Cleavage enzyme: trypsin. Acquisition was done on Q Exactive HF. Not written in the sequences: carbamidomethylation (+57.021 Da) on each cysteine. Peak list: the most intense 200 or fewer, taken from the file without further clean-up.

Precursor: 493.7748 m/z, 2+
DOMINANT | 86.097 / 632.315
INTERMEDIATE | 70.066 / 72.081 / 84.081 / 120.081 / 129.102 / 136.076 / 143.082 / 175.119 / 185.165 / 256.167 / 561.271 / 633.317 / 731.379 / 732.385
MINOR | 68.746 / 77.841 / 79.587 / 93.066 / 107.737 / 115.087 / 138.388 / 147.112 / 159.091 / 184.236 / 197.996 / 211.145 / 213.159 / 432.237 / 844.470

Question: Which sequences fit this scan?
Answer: AALVAEWAR (prob. 0.99)

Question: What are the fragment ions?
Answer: 72.08 -> immonium V, 86.10 -> immonium L/I, 115.09 -> a2, 143.08 -> b2, 159.09 -> immonium W, 175.12 -> y1, 185.17 -> internal-LV-CO, 213.16 -> internal-LV, 256.17 -> b3, 432.24 -> y3, 561.27 -> y4, 632.32 -> y5, 633.32 -> y5 iso1, 731.38 -> y6, 732.39 -> y6 iso1, 844.47 -> y7